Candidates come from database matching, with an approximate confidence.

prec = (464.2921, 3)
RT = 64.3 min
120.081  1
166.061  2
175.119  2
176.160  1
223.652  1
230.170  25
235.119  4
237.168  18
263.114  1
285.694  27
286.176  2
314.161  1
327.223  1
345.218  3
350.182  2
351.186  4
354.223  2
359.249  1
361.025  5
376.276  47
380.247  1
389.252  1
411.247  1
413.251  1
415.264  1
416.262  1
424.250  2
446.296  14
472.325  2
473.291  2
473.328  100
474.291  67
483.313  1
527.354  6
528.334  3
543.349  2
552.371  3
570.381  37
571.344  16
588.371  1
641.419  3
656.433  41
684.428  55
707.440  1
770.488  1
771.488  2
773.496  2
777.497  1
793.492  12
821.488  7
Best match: (tmt)-PFPIHPPK(tmt) (confidence 0.99)
Mods: a TMT 6/10/11-plex tag on the N-terminus and a TMT 6/10/11-plex tag on K8
Formula: C63[13C]8H109N13[15N]2O13
Calculated mass: 1389.8538 Da
Precursor mass error: +0.5 ppm
Explained intensity: 90%
Cleavages seen: 7 of 7
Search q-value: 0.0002
Protein: Uncharacterized protein (Dmel\CG12643, Q9W2W8)
Residues: 2-9
Taxon: Drosophila melanogaster
Precursor neutral mass: 1389.854 Da
Order not shown by the fragments: none
Peak labels:
mz,ion
120.08,Imm-F
230.17,cleaved tag
235.12,int. HP
237.17,y2²⁺
285.69,y3²⁺
327.22,b1
354.22,y4²⁺
359.25,y1-NH3
376.28,y1
411.25,b5²⁺
446.30,a2
473.33,y2
474.29,b2
543.35,a3
552.37,y3-H2O
570.38,y3
571.34,b3
656.43,a4
684.43,b4
707.44,y4
793.49,a5
821.49,b5

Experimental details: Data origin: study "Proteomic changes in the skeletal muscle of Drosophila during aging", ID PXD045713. Sample origin: Drosophila melanogaster. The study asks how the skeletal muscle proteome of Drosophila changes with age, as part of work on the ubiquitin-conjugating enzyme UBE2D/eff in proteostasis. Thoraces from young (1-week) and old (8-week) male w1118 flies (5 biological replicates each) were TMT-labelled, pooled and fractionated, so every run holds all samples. Sample conditions: run type: fraction series; strain: w1118; material: thorax (skeletal muscle), male; mixed conditions: age 1 week and 8 weeks; fraction: 12. The enzyme used for digestion was trypsin. Fragment spectra were generated by HCD and measured on Orbitrap Fusion.